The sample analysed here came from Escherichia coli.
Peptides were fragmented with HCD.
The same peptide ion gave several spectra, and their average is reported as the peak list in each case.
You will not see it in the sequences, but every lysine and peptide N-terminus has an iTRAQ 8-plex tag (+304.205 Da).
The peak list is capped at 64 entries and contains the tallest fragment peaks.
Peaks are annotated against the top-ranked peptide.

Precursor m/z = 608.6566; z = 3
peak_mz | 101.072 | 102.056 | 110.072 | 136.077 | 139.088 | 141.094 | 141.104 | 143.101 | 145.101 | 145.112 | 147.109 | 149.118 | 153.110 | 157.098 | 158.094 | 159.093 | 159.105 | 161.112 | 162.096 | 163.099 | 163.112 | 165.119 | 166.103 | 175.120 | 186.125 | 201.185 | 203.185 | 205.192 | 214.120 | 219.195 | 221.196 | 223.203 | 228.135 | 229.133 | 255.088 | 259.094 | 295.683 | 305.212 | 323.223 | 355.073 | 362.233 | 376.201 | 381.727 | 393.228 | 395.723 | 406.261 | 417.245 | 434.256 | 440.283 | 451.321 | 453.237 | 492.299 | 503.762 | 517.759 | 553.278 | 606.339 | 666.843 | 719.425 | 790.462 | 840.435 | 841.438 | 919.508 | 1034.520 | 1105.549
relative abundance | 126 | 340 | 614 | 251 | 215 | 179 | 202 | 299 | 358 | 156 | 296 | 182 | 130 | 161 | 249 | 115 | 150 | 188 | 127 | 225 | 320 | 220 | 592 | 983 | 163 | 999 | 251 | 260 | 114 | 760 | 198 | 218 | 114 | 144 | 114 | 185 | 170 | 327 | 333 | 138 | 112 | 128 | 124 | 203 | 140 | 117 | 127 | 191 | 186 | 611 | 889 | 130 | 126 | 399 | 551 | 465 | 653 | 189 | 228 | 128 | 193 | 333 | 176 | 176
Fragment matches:
- Imm-E, 102.056
- y1-NH3+, 158.094
- y1+, 175.120
- y2-NH3+, 229.133
- b2++, 295.683
- intact tag, 305.212
- y3-NH3+, 376.201
- y3+, 393.228
- b4++, 395.723
- a1+, 406.261
- b1+, 434.256
- b5++, 453.237
- y4+, 492.299
- b6++, 517.759
- b7++, 553.278
- y5+, 606.339
- b9++, 666.843
- y6+, 719.425
- y8+, 919.508
- b6+, 1034.520
- b7+, 1105.549
Leading candidate: ERAEDEAINVFAR - high, 99%
Modifications: only the fixed ones; Calculated monoisotopic mass: 1822.9480 Da; Explained intensity: 39%; Cleavages seen: 10 of 12; Protein match: Protein YhgF (yhgF, P46837); Taxon: Escherichia coli; Stretches of unproven order: A3-E4, F11-A12